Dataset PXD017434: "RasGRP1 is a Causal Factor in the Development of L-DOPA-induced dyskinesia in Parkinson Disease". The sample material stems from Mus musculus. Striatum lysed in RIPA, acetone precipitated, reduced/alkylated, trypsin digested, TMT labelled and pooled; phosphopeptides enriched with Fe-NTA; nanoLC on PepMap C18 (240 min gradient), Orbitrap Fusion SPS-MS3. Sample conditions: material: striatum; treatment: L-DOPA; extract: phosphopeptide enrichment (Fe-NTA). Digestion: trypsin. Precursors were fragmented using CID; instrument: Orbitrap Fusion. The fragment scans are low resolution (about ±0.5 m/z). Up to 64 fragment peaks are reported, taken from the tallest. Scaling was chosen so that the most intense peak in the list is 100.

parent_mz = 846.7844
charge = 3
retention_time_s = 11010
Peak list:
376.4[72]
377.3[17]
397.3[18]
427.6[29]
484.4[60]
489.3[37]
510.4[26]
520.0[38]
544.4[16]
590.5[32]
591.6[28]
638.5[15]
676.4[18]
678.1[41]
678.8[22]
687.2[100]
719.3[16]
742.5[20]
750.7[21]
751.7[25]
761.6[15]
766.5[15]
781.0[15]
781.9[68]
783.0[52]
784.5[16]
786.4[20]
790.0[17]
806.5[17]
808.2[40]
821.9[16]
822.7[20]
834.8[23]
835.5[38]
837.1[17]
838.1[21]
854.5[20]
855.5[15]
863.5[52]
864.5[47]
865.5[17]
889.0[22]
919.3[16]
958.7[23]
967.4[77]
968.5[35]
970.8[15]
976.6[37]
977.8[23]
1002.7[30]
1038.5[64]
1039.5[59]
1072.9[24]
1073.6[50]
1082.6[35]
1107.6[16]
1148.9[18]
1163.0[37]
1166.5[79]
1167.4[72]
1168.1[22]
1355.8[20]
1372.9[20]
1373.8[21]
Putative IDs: {"(tmt)-SVS(ph)EAALAQPEGLLGTDTLK(tmt)": 0.60, "(tmt)-S(ph)VSEAALAQPEGLLGTDTLK(tmt)": 0.40}
The fragments leave the site open.
Protein: Hormone-sensitive lipase (Lipe, P54310)
Interpreted peaks for the first candidate: 376.4 y1, 489.3 y2, 590.5 y3, 806.5 y5, 863.5 y6, 976.6 y7, 638.5 y10 2+, 1372.9 y11, 687.2 y11 2+, 750.7 y12 2+, 786.4 y13 2+, 967.4 b7, 1038.5 b8, 1166.5 b9, 781.9 b13 2+, 676.4 b12-H3PO4 2+, 377.3 y1 M+1, 968.5 b7 M+1, 977.8 y7 M+1, 1167.4 b9 M+1, 1373.8 y11 M+1